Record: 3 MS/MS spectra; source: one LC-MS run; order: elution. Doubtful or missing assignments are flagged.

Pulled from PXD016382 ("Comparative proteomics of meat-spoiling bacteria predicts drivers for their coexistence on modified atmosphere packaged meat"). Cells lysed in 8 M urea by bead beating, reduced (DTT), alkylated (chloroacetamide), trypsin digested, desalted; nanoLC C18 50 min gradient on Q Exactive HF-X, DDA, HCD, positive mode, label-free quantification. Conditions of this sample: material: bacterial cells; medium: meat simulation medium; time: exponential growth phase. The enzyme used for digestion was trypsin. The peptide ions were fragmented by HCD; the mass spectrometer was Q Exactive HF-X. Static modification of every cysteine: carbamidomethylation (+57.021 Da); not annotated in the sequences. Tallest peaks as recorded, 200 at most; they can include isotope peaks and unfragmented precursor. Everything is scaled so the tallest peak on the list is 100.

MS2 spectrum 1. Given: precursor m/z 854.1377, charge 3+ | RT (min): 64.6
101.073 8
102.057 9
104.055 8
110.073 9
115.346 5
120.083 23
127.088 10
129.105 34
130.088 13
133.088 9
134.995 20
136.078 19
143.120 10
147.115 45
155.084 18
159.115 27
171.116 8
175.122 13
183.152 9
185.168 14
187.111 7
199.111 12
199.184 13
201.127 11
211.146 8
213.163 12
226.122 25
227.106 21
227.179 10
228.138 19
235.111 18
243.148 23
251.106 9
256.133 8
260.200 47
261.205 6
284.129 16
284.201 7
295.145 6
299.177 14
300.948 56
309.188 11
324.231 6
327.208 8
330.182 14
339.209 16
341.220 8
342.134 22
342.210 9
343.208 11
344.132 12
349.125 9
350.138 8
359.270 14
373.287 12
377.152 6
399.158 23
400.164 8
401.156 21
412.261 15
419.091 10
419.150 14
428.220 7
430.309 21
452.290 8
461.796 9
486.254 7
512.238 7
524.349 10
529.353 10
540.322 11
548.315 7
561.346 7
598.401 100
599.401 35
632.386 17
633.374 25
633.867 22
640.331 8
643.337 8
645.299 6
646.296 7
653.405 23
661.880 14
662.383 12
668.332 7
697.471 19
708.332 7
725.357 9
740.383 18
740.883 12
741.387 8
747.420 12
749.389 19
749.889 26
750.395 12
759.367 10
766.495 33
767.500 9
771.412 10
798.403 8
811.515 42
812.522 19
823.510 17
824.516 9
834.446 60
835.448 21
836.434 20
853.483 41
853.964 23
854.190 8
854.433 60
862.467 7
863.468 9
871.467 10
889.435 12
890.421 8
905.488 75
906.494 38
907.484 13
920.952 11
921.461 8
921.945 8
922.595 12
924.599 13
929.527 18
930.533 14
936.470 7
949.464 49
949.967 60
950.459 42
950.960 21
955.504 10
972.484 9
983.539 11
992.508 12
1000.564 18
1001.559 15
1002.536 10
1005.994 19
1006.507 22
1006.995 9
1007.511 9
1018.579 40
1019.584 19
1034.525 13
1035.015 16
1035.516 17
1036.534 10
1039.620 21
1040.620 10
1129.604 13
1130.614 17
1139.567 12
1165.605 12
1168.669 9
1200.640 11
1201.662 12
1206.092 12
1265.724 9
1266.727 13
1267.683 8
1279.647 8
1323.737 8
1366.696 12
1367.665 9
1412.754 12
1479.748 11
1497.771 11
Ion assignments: [(102.057, "immonium E"), (104.055, "immonium M"), (129.105, "y1-H2O"), (130.088, "y1-NH3"), (147.115, "y1"), (226.122, "b2-NH3"), (228.138, "int(GVA)"), (243.148, "b2"), (260.200, "y2"), (261.205, "y2 isotope"), (284.201, "int(LIG)"), (299.177, "int(GVAA)"), (324.231, "int(PLL)"), (327.208, "b6++"), (330.182, "b3"), (341.220, "int(IGVA)"), (349.125, "int(SNM(+15.99))"), (359.270, "y3"), (412.261, "b8++"), (430.309, "y4"), (461.796, "b9++"), (540.322, "b5"), (561.346, "y5"), (632.386, "y6"), (640.331, "y12++"), (653.405, "b6"), (747.420, "y7"), (766.495, "b7"), (767.500, "b7 isotope"), (771.412, "b15++"), (823.510, "b8"), (824.516, "b8 isotope"), (834.446, "y8"), (835.448, "y8 isotope"), (863.468, "b17++"), (905.488, "y9"), (906.494, "y9 isotope"), (922.595, "b9"), (955.504, "b19-H2O++"), (1000.564, "y10-H2O"), (1001.559, "y10-H2O isotope"), (1018.579, "y10"), (1019.584, "y10 isotope"), (1165.605, "y11"), (1279.647, "y12"), (1366.696, "y13")]
Sequences that fit:
* NKSPLLIGVAAESNM(+15.99)LASDAMAVIK at M+1: high
Calculated mass: 2558.3448 Da; Bonds covered: 20 of 24; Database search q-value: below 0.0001

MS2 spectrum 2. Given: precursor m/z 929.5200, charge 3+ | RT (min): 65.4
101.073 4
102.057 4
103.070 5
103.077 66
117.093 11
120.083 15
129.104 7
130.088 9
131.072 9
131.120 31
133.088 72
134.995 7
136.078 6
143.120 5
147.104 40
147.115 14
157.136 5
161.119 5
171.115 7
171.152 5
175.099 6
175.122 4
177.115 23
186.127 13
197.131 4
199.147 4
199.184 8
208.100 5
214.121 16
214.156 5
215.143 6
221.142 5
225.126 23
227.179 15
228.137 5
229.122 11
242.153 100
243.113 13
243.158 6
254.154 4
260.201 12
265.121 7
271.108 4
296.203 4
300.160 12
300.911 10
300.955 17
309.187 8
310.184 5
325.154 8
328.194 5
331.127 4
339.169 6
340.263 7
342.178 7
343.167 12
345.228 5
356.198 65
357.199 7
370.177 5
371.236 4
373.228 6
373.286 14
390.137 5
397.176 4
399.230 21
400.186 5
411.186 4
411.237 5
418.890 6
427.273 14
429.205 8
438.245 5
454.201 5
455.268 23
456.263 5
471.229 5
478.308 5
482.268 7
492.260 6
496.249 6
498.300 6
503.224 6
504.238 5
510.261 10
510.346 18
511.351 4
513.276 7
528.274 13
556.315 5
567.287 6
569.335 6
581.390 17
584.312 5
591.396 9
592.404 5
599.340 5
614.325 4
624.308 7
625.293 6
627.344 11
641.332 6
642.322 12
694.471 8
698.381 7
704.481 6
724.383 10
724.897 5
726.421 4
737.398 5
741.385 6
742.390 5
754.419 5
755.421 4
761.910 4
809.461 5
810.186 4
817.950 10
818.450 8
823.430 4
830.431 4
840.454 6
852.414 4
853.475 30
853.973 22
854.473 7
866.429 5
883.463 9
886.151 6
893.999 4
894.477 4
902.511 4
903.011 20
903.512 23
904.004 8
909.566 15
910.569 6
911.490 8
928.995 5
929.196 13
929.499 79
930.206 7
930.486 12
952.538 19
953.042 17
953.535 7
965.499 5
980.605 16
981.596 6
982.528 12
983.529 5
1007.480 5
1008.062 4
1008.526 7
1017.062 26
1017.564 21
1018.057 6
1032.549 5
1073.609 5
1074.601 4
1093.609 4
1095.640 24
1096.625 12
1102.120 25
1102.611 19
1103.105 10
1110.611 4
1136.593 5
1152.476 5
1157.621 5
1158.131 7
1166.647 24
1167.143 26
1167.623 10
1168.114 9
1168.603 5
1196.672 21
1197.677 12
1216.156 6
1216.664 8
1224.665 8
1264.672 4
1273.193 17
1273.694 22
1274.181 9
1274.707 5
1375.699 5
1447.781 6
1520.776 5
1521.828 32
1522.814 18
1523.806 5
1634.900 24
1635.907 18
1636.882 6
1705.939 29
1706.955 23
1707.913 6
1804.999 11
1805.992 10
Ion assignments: [(101.073, "immonium Q"), (102.057, "immonium E"), (129.104, "y1-H2O"), (130.088, "y1-NH3"), (143.120, "int(GL-CO)"), (147.115, "y1"), (171.115, "int(GL)"), (171.152, "int(VV-CO)"), (186.127, "int(NV-CO)"), (197.131, "int(LT-H2O)"), (199.147, "int(VV)"), (199.184, "int(LL-CO)"), (214.121, "int(NV)"), (214.156, "a2"), (215.143, "int(LT)"), (225.126, "b2-NH3"), (227.179, "int(LL)"), (229.122, "int(VE)"), (242.153, "b2"), (243.113, "int(QN)"), (243.158, "b2 isotope"), (260.201, "y2"), (300.160, "int(EGL)"), (325.154, "int(NVE-H2O)"), (339.169, "b3-NH3"), (343.167, "int(NVE)"), (356.198, "b3"), (357.199, "b3 isotope"), (373.286, "y3"), (397.176, "int(AIN(-17.03)D)"), (399.230, "int(VEGL)"), (400.186, "int(NVEG)"), (427.273, "a4"), (429.205, "int(EGLE)"), (438.245, "b4-NH3"), (455.268, "b4"), (471.229, "int(QNVE)"), (510.346, "y4"), (511.351, "y4 isotope"), (556.315, "a5"), (567.287, "b5-NH3"), (581.390, "y5"), (584.312, "b5"), (624.308, "b6-NH3"), (641.332, "b6"), (694.471, "y6"), (726.421, "a7"), (737.398, "b7-NH3"), (754.419, "b7"), (755.421, "b7 isotope"), (817.950, "y15++"), (818.450, "y15++ isotope"), (853.475, "y16++"), (853.973, "y16++ isotope"), (854.473, "y16++ 2nd isotope"), (866.429, "b8-NH3"), (883.463, "b8"), (893.999, "y17-H2O++"), (903.011, "y17++"), (903.512, "y17++ isotope"), (909.566, "y8"), (910.569, "y8 isotope"), (952.538, "y18++"), (953.042, "y18++ isotope"), (953.535, "y18++ 2nd isotope"), (965.499, "b9-NH3"), (980.605, "y9"), (982.528, "b9"), (983.529, "b9 isotope"), (1008.062, "y19-H2O++"), (1017.062, "y19++"), (1017.564, "y19++ isotope"), (1018.057, "y19++ 2nd isotope"), (1073.609, "y20++"), (1093.609, "y21-NH3++"), (1095.640, "y10"), (1102.120, "y21++"), (1157.621, "y22-H2O++"), (1158.131, "y22-H2O++ isotope"), (1166.647, "y22++"), (1167.143, "y22++ isotope"), (1196.672, "y11"), (1197.677, "y11 isotope"), (1264.672, "y24-NH3++"), (1273.193, "y24++"), (1273.694, "y24++ isotope"), (1521.828, "y14"), (1634.900, "y15"), (1635.907, "y15 isotope"), (1705.939, "y16"), (1706.955, "y16 isotope"), (1804.999, "y17"), (1805.992, "y17 isotope")]
Sequences that fit:
* IQNVEGLEVVAIN(-17.03)DLTDASQLAHLLK: medium

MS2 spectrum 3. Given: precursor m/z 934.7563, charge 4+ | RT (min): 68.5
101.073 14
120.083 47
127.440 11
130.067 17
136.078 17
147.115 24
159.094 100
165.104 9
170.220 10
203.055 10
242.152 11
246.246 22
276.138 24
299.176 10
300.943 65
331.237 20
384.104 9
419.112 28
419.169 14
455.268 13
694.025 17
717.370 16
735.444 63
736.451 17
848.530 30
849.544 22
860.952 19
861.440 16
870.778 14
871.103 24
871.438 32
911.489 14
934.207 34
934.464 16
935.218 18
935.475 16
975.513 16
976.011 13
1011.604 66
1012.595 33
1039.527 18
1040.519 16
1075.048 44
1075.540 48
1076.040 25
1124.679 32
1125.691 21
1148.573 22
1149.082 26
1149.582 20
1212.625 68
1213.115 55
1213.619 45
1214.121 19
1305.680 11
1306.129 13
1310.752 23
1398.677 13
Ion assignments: [(101.073, "immonium Q"), (120.083, "immonium F"), (136.078, "immonium Y"), (147.115, "y1"), (159.094, "immonium W"), (276.138, "int(FQ)"), (299.176, "int(LGQ)"), (331.237, "y3"), (735.444, "y7"), (736.451, "y7 isotope"), (848.530, "y8"), (870.778, "b23+++"), (1011.604, "y9"), (1039.527, "b19++"), (1075.048, "b20++"), (1124.679, "y10"), (1125.691, "y10 isotope"), (1148.573, "b21++"), (1149.082, "b21++ isotope"), (1149.582, "b21++ 2nd isotope"), (1212.625, "b22++"), (1310.752, "y11")]
Sequences that fit:
* KLGQTYGFDISRPAANTQEAFQWLYLGYLAAIK at M+2: fairly high
Calculated mass: 3732.9304 Da; Bonds covered: 10 of 32; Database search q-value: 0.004